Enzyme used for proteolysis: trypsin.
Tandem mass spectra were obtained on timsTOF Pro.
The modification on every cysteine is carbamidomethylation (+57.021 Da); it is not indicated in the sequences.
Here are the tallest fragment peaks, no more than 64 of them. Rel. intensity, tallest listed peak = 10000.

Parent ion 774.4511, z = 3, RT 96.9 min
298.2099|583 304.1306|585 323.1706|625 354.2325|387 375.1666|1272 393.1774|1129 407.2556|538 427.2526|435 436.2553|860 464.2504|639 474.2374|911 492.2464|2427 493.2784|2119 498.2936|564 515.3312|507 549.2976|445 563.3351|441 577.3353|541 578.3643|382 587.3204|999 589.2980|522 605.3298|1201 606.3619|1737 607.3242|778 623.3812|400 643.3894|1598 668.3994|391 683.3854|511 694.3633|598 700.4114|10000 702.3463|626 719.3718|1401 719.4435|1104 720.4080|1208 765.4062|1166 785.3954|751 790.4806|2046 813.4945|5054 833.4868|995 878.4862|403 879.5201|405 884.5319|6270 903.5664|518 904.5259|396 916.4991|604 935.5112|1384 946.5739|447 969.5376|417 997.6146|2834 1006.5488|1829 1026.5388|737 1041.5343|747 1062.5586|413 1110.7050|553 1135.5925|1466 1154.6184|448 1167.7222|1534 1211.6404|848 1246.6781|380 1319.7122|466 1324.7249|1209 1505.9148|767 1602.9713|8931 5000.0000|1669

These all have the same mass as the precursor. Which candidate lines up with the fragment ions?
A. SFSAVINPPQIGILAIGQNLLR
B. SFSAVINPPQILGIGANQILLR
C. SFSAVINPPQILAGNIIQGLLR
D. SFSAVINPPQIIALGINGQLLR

SFSAVINPPQIGILAIGQNLLR, candidate A. b and y ions with a match: 19 for A, 12 for B, 9 for C and 12 for D.

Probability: 99%
Fragment annotation: 515.33 y4; 643.39 y5; 700.41 y6; 813.49 y7; 407.26 y7++; 884.53 y8; 997.61 y9; 1110.71 y10; 1167.72 y11; 1505.91 y14; 1602.97 y15; 393.18 b4; 492.25 b5; 605.33 b6; 719.37 b7; 1041.53 b10; 1154.62 b11; 1211.64 b12; 1324.72 b13; 683.39 y6-NH3; 304.13 b3-H2O; 375.17 b4-H2O; 474.24 b5-H2O; 587.32 b6-H2O; 702.35 b7-NH3; 464.25 a5; 577.34 a6; 323.17 internal PPQ; 436.26 internal PPQI; 493.28 internal PPQIG; 606.36 internal PPQIGI